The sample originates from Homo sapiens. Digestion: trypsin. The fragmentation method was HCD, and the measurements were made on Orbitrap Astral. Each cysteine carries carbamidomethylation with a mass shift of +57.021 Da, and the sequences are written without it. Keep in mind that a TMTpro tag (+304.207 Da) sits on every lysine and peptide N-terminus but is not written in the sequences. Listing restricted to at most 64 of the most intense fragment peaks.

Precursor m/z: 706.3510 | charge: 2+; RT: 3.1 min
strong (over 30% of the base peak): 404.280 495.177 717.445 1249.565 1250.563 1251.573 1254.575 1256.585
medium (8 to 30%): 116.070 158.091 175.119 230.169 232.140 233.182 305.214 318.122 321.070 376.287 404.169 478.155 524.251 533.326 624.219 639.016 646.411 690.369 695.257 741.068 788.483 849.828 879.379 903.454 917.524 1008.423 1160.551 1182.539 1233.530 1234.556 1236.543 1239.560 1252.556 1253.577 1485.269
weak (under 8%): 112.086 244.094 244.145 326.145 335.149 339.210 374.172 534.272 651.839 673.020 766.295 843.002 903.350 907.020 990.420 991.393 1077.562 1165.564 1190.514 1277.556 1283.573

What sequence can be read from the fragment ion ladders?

Given a precursor m/z of 706.3510 and a charge of 2+, the neutral mass equals 1410.687 Da.

From a start of water plus a proton (19.018), the y ions read from the C-terminal end:
y1 175.119: +156.101 = R
y2 335.149: +160.030 = C(+57.02)
y3 495.177: +160.028 = C(+57.02)
y4 624.219: +129.042 = E
y5 695.257: +71.038 = A
y6 766.295: +71.038 = A
y7 879.379: +113.084 = L/I
y8 1008.423: +129.044 = E
Intact peptide (MH+) less the final y ion: 403.27 = V with the terminal +304.21

b series (read from the N-terminus; start 1.007, a proton):
b1 404.280: +403.273 = V with the terminal +304.21
b2 533.326: +129.046 = E
b3 646.411: +113.085 = L/I
b4 717.445: +71.034 = A
b5 788.483: +71.038 = A
b6 917.524: +129.041 = E
b7 1077.562: +160.038 = C(+57.02)
Spacing between the final b ion and MH+ minus water: 316.12 = a gap that fits C(+57.02) + R (order open)

The assignment is VELAAECCR, and calculation gives its mass as 1410.692 Da. The mass differences alone cannot distinguish L from I.

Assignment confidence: secure, 99%
Annotation: y1 (175.119), y2 (335.149), y3 (495.177), y4 (624.219), y5 (695.257), y6 (766.295), y7 (879.379), y8 (1008.423), b1 (404.280), b2 (533.326), b3 (646.411), b4 (717.445), b5 (788.483), b6 (917.524), b7 (1077.562), y1-17 (158.091), y2-17 (318.122), y3-17 (478.155), y8-18 (990.420), y8-17 (991.393), a1 (376.287), imm. R-17 (112.086), tag ion (305.214)